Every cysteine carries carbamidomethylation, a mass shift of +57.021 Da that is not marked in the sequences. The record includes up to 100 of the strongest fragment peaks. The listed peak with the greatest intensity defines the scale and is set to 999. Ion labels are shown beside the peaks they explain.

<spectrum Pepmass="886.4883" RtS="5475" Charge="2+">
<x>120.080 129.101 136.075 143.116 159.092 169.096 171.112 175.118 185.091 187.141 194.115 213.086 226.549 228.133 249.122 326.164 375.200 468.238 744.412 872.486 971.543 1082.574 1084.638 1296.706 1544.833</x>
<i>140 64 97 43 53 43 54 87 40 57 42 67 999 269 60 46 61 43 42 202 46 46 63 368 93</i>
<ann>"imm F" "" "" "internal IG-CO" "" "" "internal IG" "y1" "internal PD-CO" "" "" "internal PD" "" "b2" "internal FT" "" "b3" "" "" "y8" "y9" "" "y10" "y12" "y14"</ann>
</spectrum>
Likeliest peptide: VQFTPDLVPTDLIGTR
How sure: 90%
Mods: none; Chemical formula: C80H130N20O25; Bond coverage: 7 of 15; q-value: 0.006; Precursor neutral mass: 1770.962 Da

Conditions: Conditions of this sample: material: tomb wall material. Proteins were proteolysed with trypsin. What were the spectra measured on? Orbitrap Exploris 480.